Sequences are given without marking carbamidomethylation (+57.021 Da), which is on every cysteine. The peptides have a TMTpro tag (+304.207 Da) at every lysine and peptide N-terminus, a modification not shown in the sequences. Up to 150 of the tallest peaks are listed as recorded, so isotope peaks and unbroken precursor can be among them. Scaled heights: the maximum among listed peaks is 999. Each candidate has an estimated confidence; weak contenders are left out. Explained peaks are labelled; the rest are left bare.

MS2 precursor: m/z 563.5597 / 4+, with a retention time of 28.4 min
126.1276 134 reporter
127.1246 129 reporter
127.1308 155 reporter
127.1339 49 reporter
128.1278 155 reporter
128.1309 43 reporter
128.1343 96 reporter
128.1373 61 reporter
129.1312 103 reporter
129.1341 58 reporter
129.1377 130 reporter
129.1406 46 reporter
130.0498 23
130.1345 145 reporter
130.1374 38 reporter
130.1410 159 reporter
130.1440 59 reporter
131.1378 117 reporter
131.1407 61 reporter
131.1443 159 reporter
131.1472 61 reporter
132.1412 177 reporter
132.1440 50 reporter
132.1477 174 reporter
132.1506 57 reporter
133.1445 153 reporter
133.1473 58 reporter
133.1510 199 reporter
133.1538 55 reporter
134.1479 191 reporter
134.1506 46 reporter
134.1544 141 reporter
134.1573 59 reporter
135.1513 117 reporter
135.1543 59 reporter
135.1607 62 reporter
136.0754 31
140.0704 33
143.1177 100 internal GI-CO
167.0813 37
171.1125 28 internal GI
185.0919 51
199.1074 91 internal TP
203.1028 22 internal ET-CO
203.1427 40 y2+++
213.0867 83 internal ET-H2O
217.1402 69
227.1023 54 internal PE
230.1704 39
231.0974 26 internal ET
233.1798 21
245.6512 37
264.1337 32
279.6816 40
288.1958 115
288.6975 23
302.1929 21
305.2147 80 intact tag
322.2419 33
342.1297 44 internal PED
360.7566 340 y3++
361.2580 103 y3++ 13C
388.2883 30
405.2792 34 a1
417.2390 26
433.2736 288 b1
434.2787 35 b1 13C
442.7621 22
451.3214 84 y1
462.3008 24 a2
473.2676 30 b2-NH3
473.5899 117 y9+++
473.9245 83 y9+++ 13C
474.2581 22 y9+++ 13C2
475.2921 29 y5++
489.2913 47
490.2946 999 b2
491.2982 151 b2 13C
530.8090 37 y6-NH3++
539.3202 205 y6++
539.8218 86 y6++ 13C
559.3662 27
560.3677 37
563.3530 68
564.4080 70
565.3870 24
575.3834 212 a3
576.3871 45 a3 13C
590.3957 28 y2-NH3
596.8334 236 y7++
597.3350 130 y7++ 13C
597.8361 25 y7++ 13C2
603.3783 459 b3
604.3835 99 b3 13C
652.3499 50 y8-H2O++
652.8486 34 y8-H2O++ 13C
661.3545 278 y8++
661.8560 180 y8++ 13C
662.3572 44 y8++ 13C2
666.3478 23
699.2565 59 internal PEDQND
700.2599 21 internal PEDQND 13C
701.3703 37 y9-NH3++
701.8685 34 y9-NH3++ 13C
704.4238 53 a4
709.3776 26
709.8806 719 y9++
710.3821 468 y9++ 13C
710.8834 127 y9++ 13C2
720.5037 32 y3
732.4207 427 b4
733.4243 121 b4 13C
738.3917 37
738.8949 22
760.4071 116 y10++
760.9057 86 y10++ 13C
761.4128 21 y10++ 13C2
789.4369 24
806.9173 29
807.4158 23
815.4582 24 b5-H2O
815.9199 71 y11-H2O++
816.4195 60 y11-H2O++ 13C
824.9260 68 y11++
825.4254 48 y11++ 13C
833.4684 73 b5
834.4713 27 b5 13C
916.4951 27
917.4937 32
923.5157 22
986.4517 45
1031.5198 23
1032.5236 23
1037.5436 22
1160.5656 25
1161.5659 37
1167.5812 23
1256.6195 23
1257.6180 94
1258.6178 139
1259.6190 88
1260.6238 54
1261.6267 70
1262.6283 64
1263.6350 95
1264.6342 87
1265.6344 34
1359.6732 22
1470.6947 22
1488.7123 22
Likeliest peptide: QGIETPEDQNDLRK (confidence 99%)
Mass error: -0.2 ppm
Backbone bonds with an ion: 12 of 13
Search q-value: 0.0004
Protein match: Splicing factor 1 (SF1, Q15637)
Taxon: Homo sapiens
Observed mass: 2250.210 Da
Order not shown by the fragments: N10-D11

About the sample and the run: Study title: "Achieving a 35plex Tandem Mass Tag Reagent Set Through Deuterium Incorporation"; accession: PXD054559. Sample from Homo sapiens. Conditions of this sample: material: cells. Enzyme: trypsin. Spectra were acquired by HCD fragmentation.